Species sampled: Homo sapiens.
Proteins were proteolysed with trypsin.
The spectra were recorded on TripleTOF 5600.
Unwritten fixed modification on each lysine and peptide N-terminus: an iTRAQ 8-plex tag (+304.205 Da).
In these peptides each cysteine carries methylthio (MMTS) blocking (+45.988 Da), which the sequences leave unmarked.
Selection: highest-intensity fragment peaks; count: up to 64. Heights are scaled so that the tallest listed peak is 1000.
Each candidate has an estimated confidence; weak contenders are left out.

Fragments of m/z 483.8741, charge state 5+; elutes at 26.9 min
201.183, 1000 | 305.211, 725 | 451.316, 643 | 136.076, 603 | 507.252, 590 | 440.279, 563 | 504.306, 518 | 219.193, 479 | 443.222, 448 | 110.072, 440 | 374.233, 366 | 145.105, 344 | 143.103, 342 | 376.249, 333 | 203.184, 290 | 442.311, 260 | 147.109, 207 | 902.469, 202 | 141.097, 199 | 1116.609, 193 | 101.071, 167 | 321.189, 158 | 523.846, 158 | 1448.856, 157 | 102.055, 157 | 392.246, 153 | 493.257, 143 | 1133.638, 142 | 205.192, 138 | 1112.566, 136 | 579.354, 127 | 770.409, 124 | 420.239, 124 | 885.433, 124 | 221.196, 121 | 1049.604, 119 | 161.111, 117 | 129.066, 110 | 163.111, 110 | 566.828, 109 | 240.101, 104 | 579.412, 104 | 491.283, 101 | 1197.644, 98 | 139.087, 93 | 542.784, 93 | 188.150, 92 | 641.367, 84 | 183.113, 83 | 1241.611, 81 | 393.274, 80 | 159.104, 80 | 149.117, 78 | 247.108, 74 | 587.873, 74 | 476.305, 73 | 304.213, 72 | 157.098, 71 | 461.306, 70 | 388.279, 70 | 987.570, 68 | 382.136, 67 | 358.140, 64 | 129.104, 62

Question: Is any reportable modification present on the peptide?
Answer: No, none to report.

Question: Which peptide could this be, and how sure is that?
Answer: AQHEDQVEQYKK 0.99

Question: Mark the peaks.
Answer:
y_1: 451.316
y_2++: 442.311
y_3++: 523.846
y_4++: 587.873
y_4+++: 392.246
b_1: 376.249
b_2: 504.306
b_3: 641.367
b_3++: 321.189
b_4: 770.409
b_5: 885.433
b_5++: 443.222
b_6++: 507.252
b_7: 1112.566
b_8: 1241.611
y_4-NH3++: 579.354
a_2: 476.305
internal HED: 382.136
imm(Q): 101.071
imm(E): 102.055
imm(H): 110.072
imm(Y): 136.076
intact tag: 305.211

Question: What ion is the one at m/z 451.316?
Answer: The peak at m/z 451.316 is y_1: the last residue (K), charge 1+.

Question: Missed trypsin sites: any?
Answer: Missed sites: 1, after K11.

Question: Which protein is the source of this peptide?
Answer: Prelamin-A/C (LMNA, P02545), residues 250 to 261.

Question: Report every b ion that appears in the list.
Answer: b1, b2, b3, b4, b5, b6, b7 and b8.